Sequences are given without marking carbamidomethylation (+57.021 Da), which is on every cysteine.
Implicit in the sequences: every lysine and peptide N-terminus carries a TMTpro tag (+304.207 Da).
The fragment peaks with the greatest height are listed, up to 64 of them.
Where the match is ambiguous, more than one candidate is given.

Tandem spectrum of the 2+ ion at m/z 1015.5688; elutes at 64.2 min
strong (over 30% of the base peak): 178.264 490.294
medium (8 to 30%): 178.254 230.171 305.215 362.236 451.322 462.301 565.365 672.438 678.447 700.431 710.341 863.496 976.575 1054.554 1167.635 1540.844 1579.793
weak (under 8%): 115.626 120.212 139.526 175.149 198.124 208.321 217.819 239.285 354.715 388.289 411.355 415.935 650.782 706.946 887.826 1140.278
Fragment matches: [(305.215, "tag ion"), (362.236, "b_1"), (451.322, "y_1"), (462.301, "a_2"), (490.294, "b_2"), (565.365, "y_2"), (672.438, "a_4"), (678.447, "y_3"), (700.431, "b_4"), (863.496, "b_5"), (976.575, "b_6"), (1054.554, "y_6"), (1167.635, "y_7"), (1540.844, "y_10"), (1579.793, "b_11")]
Proposed sequence: GQPLYLSCELNK (very strong, 99%)
Modifications: only the fixed ones; Elemental formula: C78[13C]14H150N18[15N]4O26S; Monoisotopic mass: 2029.1163 Da; Error: +3.3 ppm; Intensity explained: 52%; Backbone bonds with an ion: 8 of 11

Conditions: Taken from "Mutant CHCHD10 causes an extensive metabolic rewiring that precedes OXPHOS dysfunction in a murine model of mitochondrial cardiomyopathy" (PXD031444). Organism: Mus musculus. Recorded for this sample: material: heart. enzyme=trypsin. Acquisition details: instrument Orbitrap Fusion Lumos, fragmentation HCD.